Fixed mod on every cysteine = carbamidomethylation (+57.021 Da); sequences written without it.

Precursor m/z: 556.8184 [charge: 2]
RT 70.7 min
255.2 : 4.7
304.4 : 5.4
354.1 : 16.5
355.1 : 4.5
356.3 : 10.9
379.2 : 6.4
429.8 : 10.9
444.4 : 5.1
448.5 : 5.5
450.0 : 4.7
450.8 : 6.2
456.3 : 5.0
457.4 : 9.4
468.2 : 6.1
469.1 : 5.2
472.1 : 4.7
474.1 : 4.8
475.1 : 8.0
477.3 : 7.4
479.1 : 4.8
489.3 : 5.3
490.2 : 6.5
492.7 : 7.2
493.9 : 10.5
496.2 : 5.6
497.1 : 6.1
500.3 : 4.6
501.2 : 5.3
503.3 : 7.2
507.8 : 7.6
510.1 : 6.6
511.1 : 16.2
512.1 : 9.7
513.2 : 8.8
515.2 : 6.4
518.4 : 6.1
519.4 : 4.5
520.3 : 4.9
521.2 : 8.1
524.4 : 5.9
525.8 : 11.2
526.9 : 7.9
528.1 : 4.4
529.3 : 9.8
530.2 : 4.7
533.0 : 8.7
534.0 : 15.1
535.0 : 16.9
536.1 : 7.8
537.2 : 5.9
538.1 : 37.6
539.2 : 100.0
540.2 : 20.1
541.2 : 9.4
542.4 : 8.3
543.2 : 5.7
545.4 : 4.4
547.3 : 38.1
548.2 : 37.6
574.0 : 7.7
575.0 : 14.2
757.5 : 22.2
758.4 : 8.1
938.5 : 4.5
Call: [+27.9949]-LITPAVVSER
Chance of being right: 35%
Marked peaks:
490.2  y4
757.5  y7
429.8  y8++
255.2  b2
356.3  b3
524.4  b5
938.5  b9
547.3  prec-H2O++
758.4  y7 iso1

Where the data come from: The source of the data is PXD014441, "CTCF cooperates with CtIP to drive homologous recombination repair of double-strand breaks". Sample origin: Homo sapiens. Conditions of this sample: strain: HEK293T; material: cells; genotype: transient expression of SFB-tagged CTCF; treatment: untreated; dose: 0 Gy; extract: SFB tandem affinity pull-down (streptavidin, S-protein), in-gel trypsin digest. Peptides were produced with trypsin as the protease. Tandem mass spectra were obtained on Orbitrap Fusion Lumos by means of CID fragmentation. Low-resolution MS/MS; allow 0.5 m/z on fragment masses.